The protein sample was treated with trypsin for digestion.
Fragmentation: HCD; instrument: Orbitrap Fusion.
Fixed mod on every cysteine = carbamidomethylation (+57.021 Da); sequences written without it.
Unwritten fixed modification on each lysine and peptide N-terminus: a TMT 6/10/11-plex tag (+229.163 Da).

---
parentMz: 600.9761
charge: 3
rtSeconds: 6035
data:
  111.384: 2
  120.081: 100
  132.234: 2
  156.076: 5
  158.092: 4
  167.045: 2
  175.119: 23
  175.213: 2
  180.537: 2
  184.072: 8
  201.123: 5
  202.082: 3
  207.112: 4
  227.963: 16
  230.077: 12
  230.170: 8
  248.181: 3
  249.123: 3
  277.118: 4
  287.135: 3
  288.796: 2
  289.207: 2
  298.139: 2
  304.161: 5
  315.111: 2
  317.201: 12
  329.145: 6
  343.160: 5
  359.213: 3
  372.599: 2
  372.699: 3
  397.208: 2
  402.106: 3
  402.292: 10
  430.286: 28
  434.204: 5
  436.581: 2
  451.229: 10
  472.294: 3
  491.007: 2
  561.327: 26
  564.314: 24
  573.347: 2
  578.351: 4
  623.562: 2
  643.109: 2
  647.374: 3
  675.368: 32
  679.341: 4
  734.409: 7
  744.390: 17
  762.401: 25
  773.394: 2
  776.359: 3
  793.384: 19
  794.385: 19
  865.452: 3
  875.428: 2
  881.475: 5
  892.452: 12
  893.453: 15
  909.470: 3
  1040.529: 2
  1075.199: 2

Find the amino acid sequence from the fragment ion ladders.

The 3+ precursor ion, m/z 600.9761, has neutral mass 1799.906 Da.

From a start of water plus a proton (19.018), the y ions read from the C-terminal end:
y1 175.119: +156.101 = R
y2 304.161: +129.042 = E
y3 451.229: +147.068 = F
y4 564.314: +113.085 = L/I
y5 679.341: +115.027 = D
y6 793.384: +114.043 = N
y7 892.452: +99.068 = V
From: last y ion; to: whole peptide (MH+); difference: 908.46 = a gap, left open

The b series goes from the N-terminus, and its starting value is a proton (1.007):
b1 317.201: +316.194 = S with the terminal +229.16
b2 430.286: +113.085 = L/I
b3 561.327: +131.041 = M
b4 675.368: +114.041 = N
b5 762.401: +87.033 = S
b6 909.470: +147.069 = F

Result: SIMNSFVNDIFER, 1799.908 Da (calculated). Caveat: nothing in these steps tells L from I.

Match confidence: near certain, 99%
Peak identities:
imm F	120.081
y_1-NH3	158.092
y_1	175.119
int(NS-H2O)	184.072
int(NS)	202.082
int(ND)	230.077
tag ion	230.170
int(FE-CO)	249.123
int(FE)	277.118
y_2-NH3	287.135
a_1	289.207
y_2	304.161
b_1	317.201
int(VND)	329.145
int(NDI)	343.160
a_2	402.292
b_2	430.286
y_3-NH3	434.204
y_3	451.229
b_3	561.327
y_4	564.314
a_4	647.374
b_4	675.368
y_5	679.341
a_5	734.409
b_5-H2O	744.390
b_5	762.401
y_6-NH3	776.359
y_6	793.384
y_6 13C	794.385
y_7-NH3	875.428
a_6	881.475
y_7	892.452
b_6	909.470